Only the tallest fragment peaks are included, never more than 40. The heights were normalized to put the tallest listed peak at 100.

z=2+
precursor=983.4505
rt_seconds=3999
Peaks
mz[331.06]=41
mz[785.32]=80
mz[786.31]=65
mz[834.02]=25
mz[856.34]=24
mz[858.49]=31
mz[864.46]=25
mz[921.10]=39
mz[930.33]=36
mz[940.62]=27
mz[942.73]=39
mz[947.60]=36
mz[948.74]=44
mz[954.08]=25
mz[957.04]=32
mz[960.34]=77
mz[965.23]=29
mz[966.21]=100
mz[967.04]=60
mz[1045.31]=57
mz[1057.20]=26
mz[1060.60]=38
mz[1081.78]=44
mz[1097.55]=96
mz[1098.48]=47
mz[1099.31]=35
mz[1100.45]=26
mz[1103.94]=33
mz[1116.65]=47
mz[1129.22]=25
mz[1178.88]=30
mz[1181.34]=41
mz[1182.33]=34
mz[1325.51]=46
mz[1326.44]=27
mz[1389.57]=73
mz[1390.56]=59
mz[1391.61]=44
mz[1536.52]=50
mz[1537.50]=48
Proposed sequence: C(+57.02)GLVFN(+0.98)C(+57.02)EEAPLDVDVK
Reliability: 0.80
Other contenders: another sequence or form (0.20)
Peak annotations:
785.32	y7
856.34	y8 +A
1389.57	y12
1536.52	y13 +F
331.06	b3 +C(+57.02)GL
1181.34	b10
1182.33	b10 13C
1390.56	y12 13C
1537.50	y13 13C

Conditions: Peptides were produced with trypsin as the protease. Ion dissociation was performed by CID. Fragment masses are of low resolution, good to about 0.5 m/z.